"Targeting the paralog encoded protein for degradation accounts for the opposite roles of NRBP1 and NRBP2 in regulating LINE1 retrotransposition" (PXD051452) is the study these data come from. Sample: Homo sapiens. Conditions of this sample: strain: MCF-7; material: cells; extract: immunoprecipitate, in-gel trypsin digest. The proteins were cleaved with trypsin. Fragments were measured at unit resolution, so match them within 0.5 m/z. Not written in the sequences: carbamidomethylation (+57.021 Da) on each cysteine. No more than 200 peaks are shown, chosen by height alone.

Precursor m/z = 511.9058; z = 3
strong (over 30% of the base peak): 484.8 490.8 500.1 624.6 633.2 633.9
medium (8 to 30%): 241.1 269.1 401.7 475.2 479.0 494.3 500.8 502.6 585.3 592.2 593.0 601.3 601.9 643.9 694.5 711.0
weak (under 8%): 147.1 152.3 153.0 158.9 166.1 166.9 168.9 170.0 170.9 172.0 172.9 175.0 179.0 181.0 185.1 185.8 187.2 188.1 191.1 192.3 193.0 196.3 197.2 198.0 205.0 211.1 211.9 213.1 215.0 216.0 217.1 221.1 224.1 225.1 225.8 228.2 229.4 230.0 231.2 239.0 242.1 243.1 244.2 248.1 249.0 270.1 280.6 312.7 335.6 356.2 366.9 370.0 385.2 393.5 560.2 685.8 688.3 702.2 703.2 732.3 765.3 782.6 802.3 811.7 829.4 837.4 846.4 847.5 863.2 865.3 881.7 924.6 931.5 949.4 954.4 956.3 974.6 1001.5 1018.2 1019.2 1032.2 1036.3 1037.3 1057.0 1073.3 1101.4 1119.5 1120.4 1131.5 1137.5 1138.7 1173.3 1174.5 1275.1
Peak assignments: nothing assigned
Peptide: unidentified
Measured neutral mass: 1532.696 Da